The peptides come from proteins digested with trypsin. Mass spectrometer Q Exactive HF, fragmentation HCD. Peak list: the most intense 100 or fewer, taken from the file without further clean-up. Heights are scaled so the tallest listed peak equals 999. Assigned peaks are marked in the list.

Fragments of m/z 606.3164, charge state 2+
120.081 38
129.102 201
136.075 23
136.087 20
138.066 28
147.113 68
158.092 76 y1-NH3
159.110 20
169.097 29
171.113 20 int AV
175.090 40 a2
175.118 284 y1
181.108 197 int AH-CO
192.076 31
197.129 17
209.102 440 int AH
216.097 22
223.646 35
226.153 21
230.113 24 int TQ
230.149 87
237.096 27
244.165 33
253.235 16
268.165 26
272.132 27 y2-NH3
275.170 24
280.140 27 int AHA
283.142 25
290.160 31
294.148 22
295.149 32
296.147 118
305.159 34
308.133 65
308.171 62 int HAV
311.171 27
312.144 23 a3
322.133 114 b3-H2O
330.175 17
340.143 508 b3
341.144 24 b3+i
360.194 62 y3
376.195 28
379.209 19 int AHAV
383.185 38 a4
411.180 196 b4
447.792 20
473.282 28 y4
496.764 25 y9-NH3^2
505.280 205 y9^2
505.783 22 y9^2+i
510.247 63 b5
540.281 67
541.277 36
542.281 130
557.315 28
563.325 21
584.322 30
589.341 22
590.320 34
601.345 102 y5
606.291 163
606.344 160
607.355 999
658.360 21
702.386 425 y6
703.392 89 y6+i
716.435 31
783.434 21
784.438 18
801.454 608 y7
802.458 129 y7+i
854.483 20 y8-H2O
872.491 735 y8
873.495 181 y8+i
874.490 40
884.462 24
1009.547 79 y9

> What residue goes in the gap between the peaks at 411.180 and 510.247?
Between the peaks lies a gap of 99.067, matching valine (V), for which the residue mass is 99.068.

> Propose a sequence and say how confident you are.
MAHAVTQLANR
Confidence: 99%